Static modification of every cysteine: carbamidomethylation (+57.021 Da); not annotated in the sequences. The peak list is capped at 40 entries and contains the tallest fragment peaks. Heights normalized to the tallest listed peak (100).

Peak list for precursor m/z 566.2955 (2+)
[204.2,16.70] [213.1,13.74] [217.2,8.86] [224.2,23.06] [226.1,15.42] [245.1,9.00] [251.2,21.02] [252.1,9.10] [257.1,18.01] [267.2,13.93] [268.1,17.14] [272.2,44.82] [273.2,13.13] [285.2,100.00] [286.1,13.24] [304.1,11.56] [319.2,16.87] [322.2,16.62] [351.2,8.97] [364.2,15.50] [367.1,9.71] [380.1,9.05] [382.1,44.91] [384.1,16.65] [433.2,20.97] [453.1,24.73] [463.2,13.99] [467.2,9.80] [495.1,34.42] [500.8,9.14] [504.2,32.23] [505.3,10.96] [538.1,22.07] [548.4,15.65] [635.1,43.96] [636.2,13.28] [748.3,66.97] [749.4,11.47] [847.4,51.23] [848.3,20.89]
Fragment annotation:
204.2	y2
319.2	y3
433.2	y4
504.2	y5
635.1	y6
748.3	y7
847.4	y8
285.2	b3
384.1	b4
267.2	b3-H2O
268.1	b3-NH3
367.1	b4-NH3
257.1	a3
505.3	y5 M+1
636.2	y6 M+1
749.4	y7 M+1
848.3	y8 M+1
Call: NGLVIMANDGK, confident, 99%
PTMs: none
Share of listed intensity explained: 54%
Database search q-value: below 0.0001
Organism: Bacillus subtilis
Neutral mass: 1130.576 Da
Order not shown by the fragments: N1-L3, G10-K11

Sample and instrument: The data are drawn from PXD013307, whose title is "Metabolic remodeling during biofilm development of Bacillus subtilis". The biological material was derived from Bacillus subtilis subsp. subtilis NCIB 3610 = ATCC 6051 = DSM 10. Sample details: strain: NCIB 3610; material: pellicle biofilm cells; time: 28 h. Peptides were produced with trypsin as the protease. The method of fragmentation was HCD. MS2 resolution: low (0.5 m/z tolerance).